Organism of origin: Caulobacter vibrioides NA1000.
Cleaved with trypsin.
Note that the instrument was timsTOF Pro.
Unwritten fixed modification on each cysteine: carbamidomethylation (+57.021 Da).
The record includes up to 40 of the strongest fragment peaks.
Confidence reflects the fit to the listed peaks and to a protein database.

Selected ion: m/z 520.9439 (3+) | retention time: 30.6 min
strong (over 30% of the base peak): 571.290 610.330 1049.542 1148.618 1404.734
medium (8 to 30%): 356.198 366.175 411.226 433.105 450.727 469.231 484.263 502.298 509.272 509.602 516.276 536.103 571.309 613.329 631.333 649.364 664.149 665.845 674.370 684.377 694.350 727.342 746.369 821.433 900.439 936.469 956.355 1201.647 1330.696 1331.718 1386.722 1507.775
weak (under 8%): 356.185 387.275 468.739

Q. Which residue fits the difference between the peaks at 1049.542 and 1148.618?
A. Observed 99.076, residue mass 99.068, matched to valine (V).

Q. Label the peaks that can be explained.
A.
* 366.175 = internal LDH
* 411.226 = y_7++
* 468.739 = y_8++
* 484.263 = y_4
* 516.276 = y_9-H2O++
* 571.290 = y_5
* 610.330 = y_11++
* 665.845 = y_12-NH3++
* 674.370 = y_12++
* 684.377 = y_6
* 694.350 = y_13-NH3++
* 821.433 = y_7
* 936.469 = y_8
* 1049.542 = y_9
* 1148.618 = y_10
* 1201.647 = y_11-H2O
* 1330.696 = y_12-NH3
* 1386.722 = b_14
* 1404.734 = y_13

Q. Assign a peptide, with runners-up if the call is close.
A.
  GVGQAVLDHLSTHAR (0.99)

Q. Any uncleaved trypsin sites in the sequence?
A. No, none.

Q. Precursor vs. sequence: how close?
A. Compared with the calculated m/z (520.9462), the error amounts to -4.5 ppm.

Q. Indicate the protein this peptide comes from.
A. IAA acetyltransferase (CCNA_02074, A0A0H3C9G2), residues 91 to 105.